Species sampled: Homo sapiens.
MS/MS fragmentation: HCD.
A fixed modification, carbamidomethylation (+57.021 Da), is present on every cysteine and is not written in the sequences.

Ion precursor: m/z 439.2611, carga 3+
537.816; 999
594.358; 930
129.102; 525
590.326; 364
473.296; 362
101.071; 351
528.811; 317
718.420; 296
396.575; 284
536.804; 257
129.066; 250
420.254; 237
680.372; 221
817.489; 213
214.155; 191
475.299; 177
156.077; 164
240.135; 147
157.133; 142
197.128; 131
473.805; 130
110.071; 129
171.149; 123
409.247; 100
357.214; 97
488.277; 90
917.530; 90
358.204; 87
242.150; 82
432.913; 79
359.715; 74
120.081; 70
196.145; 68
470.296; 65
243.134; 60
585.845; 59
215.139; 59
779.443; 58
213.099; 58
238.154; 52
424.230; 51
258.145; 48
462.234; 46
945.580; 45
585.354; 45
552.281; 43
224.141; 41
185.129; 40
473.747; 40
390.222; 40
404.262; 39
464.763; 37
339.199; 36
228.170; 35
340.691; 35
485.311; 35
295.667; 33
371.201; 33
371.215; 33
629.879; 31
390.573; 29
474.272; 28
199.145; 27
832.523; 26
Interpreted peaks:
404.262  y3
475.299  y4
238.154  y4^2
590.326  y5
295.667  y5^2
718.420  y6
359.715  y6^2
817.489  y7
409.247  y7^2
945.580  y8
473.296  y8^2
537.816  y9^2
594.358  y10^2
396.575  y10^3
629.879  y11^2
420.254  y11^3
129.066  b2
242.150  b3
129.102  y1-H2O
528.811  y9-H2O^2
585.354  y10-H2O^2
585.845  y10-NH3^2
224.141  b3-H2O
101.071  a2
214.155  a3
157.133  AI-CO internal
185.129  AI internal
215.139  IE-CO internal
228.170  KV internal
240.135  EK-H2O internal
243.134  IE internal
258.145  EK internal
357.214  EKV internal
470.296  IEKV internal
485.311  EKVK internal
Candidates:
1. GAIEKVKDATRK	99%
PTMs: none | Calculated mass: 1314.7619 Da | Precursor mass error: -0.4 ppm | Intensity explained: 75% | Protein: Carbamoyl-phosphate synthase [ammonia], mitochondrial (CPS1, P31327) | Residues: 1218-1229 | Observed mass: 1314.761 Da